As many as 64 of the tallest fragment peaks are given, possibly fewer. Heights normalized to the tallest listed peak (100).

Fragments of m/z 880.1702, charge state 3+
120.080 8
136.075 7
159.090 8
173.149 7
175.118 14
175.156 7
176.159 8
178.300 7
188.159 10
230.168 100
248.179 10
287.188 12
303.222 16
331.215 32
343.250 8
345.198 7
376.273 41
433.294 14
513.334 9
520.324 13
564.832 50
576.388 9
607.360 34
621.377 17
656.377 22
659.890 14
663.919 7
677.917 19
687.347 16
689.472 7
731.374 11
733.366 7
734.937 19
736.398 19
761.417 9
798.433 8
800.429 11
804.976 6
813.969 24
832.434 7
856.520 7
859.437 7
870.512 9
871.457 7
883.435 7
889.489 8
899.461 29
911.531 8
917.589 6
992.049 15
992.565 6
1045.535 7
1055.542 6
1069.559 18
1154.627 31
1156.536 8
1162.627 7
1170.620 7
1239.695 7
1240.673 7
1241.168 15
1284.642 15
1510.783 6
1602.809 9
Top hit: (+229.16)-TPLDK(+229.16)DLINTGIYESSGK(+229.16)
Match probability: 0.99
Mods: a TMT 6/10/11-plex tag on the N-terminus, a TMT 6/10/11-plex tag on K5 and a TMT 6/10/11-plex tag on K18
Monoisotopic mass: 2637.4834 Da
Error: +2.0 ppm
Matched intensity: 62%
Order not shown by the fragments: P2-D4, K5-D6
Identified fragments: 376.27 is y1, 433.29 is y2, 520.32 is y3, 607.36 is y4, 736.40 is y5, 899.46 is y6, 1069.56 is y8, 1170.62 is y9, 1284.64 is y10, 992.05 is y14^2, 1154.63 is y17^2, 331.22 is b1, 656.38 is b4, 564.83 is b6^2, 621.38 is b7^2, 677.92 is b8^2, 734.94 is b9^2, 813.97 is b11^2, 870.51 is b12^2, 303.22 is a1, 911.53 is internal-PLDK(+229.16)DL, 136.08 is immonium Y, 230.17 is whole tag

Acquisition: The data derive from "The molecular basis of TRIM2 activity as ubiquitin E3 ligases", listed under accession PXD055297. Species listed for the study: Homo sapiens and Mus musculus. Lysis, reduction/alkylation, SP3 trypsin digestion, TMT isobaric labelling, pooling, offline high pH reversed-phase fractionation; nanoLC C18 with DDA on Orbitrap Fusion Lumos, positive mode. The sample: method: TMT isobaric labelling, high pH reversed-phase fractionation, nanoLC-MS/MS DDA; fraction: fraction 3. Peptides were produced with trypsin as the protease. Method used for fragmentation: HCD.